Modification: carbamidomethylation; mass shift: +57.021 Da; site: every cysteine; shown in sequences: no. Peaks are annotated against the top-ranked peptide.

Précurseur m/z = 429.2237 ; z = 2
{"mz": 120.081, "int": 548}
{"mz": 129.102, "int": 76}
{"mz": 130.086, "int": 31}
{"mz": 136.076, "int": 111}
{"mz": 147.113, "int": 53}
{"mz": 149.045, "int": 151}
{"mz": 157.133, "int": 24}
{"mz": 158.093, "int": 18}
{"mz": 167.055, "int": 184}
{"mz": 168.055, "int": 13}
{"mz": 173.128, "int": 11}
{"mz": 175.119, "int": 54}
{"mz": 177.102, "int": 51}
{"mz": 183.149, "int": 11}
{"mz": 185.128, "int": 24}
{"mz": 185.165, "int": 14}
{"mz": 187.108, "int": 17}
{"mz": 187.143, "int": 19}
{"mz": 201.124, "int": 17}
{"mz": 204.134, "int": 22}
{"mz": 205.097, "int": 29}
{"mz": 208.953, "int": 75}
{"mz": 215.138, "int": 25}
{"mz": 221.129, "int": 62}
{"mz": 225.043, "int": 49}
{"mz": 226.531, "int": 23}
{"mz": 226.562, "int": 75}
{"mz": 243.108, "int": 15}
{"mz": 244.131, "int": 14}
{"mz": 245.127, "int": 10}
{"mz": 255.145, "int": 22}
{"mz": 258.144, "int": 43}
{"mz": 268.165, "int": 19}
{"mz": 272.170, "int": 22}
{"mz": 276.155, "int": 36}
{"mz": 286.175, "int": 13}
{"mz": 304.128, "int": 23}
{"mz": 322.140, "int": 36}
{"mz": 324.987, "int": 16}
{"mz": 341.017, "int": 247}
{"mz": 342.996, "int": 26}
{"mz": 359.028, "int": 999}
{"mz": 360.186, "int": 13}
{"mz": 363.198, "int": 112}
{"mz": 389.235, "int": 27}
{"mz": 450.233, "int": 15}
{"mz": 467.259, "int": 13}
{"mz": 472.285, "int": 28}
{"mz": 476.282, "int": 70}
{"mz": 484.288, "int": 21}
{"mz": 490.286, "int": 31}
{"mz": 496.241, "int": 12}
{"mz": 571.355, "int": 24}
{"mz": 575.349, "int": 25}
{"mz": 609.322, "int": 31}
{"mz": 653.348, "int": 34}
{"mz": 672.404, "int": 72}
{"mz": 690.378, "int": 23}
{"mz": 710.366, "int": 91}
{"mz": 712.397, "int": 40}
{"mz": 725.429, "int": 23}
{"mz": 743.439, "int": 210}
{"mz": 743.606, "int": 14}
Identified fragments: {"120.081": "imm. F", "136.076": "imm. Y", "710.366": "y6", "129.102": "y1-H2O", "147.113": "y1", "177.102": "a2", "258.144": "y2-H2O", "276.155": "y2", "322.140": "internal-GYT", "653.348": "y5", "490.286": "y4", "130.086": "y1-NH3", "205.097": "b2", "389.235": "y3", "304.128": "internal-GYT-H2O"}
Assignment: FGYTIEK 0.99
Formula: C41H60N8O12; Calculated monoisotopic mass: 856.4331 Da; Measured neutral mass: 856.433 Da
Further peaks fit a co-eluting peptide: KINQLDVITSR (3+, m/z 429.59): y1 175.119, y3 363.198, y4 476.282, b4 484.288, y5 575.349, y6 690.378, b6 712.397

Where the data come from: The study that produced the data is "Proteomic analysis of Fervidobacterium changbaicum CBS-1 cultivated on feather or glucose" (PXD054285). The sample was taken from Fervidobacterium changbaicum. Sample details: strain: CBS-1; genome: CP026721. The proteins were cleaved with trypsin. The spectra were recorded on Orbitrap Exploris 480.